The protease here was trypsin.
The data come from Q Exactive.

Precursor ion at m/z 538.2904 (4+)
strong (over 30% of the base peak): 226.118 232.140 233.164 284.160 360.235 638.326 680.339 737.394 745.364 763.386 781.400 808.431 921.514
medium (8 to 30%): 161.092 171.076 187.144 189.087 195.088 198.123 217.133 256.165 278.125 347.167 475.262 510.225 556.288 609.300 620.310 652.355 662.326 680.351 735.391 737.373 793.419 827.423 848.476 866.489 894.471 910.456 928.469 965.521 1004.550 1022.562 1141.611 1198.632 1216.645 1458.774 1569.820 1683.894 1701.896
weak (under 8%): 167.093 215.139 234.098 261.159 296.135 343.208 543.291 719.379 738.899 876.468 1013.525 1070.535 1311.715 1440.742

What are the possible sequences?
STIFPQFIGHTIAVYDGRK
P(correct): 99%

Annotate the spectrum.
[(360.235, "y3+"), (808.431, "y7+"), (638.326, "y5+"), (226.118, "int(PQ)"), (284.160, "b3-H2O+"), (737.394, "y6+"), (233.164, "int(IF-CO)"), (921.514, "y8+"), (1022.562, "y9+"), (680.351, "int(PQFIGH)"), (475.262, "y4+"), (161.092, "a2+"), (189.087, "b2+"), (187.144, "int(TI-CO)"), (1458.774, "y13-H2O+"), (195.088, "int(GH)"), (1216.645, "y11+"), (1198.632, "y11-H2O+"), (171.076, "b2-H2O+"), (1701.896, "y15+"), (1141.611, "y10-H2O+"), (620.310, "y5-H2O+"), (198.123, "int(PQ-CO)"), (1683.894, "y15-H2O+"), (278.125, "int(GHT-H2O)"), (1004.550, "y9-H2O+"), (738.899, "y13++"), (296.135, "int(GHT)"), (543.291, "int(PQFIG)"), (261.159, "int(IF)"), (215.139, "int(TI)"), (167.093, "int(GH-CO)"), (343.208, "y3-NH3+"), (1311.715, "y12-H2O+"), (719.379, "y6-H2O+")]

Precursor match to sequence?
Theoretical m/z 538.2903; mass error +0.2 ppm.

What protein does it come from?
Small ribosomal subunit protein uS19 (rpsS, A0A0B6AYV7), residues 38 to 56.

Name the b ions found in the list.
b2.

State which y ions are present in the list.
y3, y4, y5, y6, y7, y8, y9, y11, y13 and y15.